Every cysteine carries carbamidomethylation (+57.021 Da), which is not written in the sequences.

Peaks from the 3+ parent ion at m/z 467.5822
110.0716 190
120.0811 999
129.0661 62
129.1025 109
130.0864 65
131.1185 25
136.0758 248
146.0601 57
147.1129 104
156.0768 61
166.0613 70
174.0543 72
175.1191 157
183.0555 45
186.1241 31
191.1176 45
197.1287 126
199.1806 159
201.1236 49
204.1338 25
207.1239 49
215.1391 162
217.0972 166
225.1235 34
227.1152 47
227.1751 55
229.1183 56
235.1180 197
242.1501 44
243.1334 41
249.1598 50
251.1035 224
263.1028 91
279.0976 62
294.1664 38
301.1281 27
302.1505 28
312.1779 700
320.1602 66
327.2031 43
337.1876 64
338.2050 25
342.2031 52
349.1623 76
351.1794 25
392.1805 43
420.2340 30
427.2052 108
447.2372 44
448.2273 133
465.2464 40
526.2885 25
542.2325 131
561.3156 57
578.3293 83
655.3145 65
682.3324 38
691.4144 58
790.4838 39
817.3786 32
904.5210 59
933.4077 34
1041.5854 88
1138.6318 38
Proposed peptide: FDPHNVLLQW(kyn)K
Est. probability: 90%
PTMs: oxidation to kynurenine on W10
Order not fixed by the main ion series: F1-D2
Annotation: 110.0716 (H immonium), 120.0811 (F immonium), 129.1025 (y1-H2O), 130.0864 (y1-NH3), 147.1129 (y1), 263.1028 (b2), 320.1602 (y2-NH3), 327.2031 (internal NVL), 337.1876 (y2), 349.1623 (internal PHN), 351.1794 (internal HNV), 447.2372 (y3-H2O), 448.2273 (internal PHNV), 465.2464 (y3), 561.3156 (internal PHNVL), 578.3293 (y4), 691.4144 (y5), 790.4838 (y6), 904.5210 (y7), 1041.5854 (y8), 1138.6318 (y9)

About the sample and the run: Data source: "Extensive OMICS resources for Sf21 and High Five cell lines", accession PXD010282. Species listed for the study: Spodoptera frugiperda and Trichoplusia ni. The sample: strain: Sf21; material: cells; extract: tryptic peptides, high pH reversed-phase prefractionated; method: MaxQuant Andromeda peak list, HCD FTMS. Digestion was done with trypsin. These are deconvoluted peaks, so an ion of higher charge, the precursor included, can appear at its 1+ m/z.